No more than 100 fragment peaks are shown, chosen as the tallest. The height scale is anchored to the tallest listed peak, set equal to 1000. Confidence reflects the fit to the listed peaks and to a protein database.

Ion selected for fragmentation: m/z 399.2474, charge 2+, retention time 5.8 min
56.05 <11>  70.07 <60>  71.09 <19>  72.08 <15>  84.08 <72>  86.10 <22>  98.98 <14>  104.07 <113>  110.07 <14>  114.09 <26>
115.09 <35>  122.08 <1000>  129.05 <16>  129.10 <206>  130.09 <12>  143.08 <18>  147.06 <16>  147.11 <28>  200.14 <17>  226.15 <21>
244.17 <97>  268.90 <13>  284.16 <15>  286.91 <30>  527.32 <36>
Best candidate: AAKPSVPK
Probability correct: 99%
Close rivals: none in contention
Calculated monoisotopic mass: 796.4807 Da; Matched intensity: 31%; Backbone bonds with an ion: 4 of 7; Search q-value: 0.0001; Protein: Histone H1.10 (H1-10, Q92522); Location: 200-207; Measured neutral mass: 796.480 Da
Marked peaks: 129.10 is y1-H2O; 244.17 is y2; 84.08 is K-NH3 immonium; 70.07 is P immonium; 527.32 is y5; 115.09 is a2; 147.11 is y1; 226.15 is y2-H2O; 143.08 is b2; 72.08 is V immonium; 130.09 is y1-NH3

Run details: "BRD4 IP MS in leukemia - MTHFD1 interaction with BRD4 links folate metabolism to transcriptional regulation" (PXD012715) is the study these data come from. Sample from Homo sapiens. Conditions of this sample: material: nuclear extract of leukemia cells; extract: BRD4 immunopurification, on-bead digest. The enzyme used for digestion was trypsin. MS2 spectra: HCD, acquired on Q Exactive.